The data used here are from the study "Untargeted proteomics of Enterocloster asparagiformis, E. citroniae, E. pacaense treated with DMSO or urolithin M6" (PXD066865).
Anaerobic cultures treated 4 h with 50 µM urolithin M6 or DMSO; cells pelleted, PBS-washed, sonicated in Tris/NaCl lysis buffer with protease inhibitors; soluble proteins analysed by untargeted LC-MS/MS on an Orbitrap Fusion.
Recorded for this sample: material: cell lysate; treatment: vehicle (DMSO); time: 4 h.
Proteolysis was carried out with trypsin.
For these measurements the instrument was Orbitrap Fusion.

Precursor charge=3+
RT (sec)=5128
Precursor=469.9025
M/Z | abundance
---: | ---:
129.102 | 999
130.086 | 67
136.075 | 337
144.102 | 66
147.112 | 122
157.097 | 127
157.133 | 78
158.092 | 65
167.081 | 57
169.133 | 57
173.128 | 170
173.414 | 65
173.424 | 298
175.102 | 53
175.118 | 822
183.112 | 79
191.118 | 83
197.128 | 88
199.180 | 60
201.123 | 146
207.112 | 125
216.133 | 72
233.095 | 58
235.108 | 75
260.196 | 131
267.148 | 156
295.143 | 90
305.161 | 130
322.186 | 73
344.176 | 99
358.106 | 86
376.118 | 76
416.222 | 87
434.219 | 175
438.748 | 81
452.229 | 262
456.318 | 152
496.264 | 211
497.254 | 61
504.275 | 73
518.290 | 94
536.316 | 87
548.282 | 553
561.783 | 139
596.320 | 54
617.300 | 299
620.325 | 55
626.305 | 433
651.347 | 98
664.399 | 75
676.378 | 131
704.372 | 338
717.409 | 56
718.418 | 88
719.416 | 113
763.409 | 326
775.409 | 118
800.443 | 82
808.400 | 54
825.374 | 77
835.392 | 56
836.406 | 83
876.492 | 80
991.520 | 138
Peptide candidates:
* GVEMDLSKPFER	98%
Formula: C61H98N16O20S | Calculated mass: 1406.6864 Da | Explained intensity: 49% | Bonds covered: 8 of 11 | Taxon: [Clostridium] asparagiforme | Precursor neutral mass: 1406.686 Da | Stretches of unproven order: G1-V2, P9-E11
What each peak is: y1+ = 175.118, y4+ = 548.282, y5+ = 676.378, y6+ = 763.409, y7+ = 876.492, y7++ = 438.748, y8+ = 991.520, y8++ = 496.264, y9++ = 561.783, y10++ = 626.305, b2+ = 157.097, y1-NH3+ = 158.092, a2+ = 129.102, int(LS-CO) = 173.128, int(LS-H2O) = 183.112, int(LS) = 201.123, int(SK) = 216.133, int(EMD-H2O) = 358.106, int(EMD) = 376.118